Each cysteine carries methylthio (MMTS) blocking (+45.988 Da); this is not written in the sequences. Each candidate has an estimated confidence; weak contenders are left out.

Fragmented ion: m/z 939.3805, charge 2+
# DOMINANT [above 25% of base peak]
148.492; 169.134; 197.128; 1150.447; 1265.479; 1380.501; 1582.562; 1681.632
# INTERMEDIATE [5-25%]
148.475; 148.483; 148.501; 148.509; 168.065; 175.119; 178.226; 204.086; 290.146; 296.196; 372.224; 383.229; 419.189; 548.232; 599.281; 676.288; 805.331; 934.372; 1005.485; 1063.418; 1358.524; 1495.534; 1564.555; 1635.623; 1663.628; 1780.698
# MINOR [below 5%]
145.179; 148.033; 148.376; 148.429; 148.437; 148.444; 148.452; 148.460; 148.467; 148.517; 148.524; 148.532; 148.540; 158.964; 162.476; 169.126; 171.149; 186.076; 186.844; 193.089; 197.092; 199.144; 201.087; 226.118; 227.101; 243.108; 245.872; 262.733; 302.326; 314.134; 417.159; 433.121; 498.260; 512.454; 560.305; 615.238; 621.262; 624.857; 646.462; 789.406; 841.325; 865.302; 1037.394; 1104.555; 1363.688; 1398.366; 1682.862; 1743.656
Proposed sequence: PVVSDDDSEEEQEEDR
Probability correct: 0.99
Modifications: none | Error: +1.0 ppm | Intensity explained: 70% | Cleavages seen: 15 of 15 | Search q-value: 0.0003 | Protein match: SWI/SNF-related matrix-associated actin-dependent regulator of chromatin subfamily A member 4 (Smarca4, Q3TKT4) | Taxon: Mus musculus | Observed mass: 1876.746 Da
Peak annotations:
* 169.134 = a_2
* 171.149 = internal VV-CO
* 175.119 = y_1
* 197.128 = b_2
* 199.144 = internal VV
* 290.146 = y_2
* 296.196 = b_3
* 383.229 = b_4
* 417.159 = internal VSDD
* 419.189 = y_3
* 433.121 = internal SDDD
* 498.260 = b_5
* 548.232 = y_4
* 676.288 = y_5
* 805.331 = y_6
* 841.325 = y_14²⁺
* 934.372 = y_7
* 1063.418 = y_8
* 1150.447 = y_9
* 1265.479 = y_10
* 1380.501 = y_11
* 1495.534 = y_12
* 1564.555 = y_13-H2O
* 1582.562 = y_13
* 1663.628 = y_14-H2O
* 1681.632 = y_14
* 1780.698 = y_15

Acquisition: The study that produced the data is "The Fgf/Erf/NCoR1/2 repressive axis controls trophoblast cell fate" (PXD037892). The sample derives from Mus musculus. The sample: strain: TSGFP trophoblast stem cell line; material: trophoblast stem cells; genotype: Tbl1x-3xFlag overexpression; treatment: PD0325901; dose: 3 µM; extract: anti-FLAG co-immunoprecipitation of nuclear extract, on-bead digest; method: Orbitrap Fusion Lumos. Protease for the digest: trypsin. The spectra were recorded with HCD fragmentation.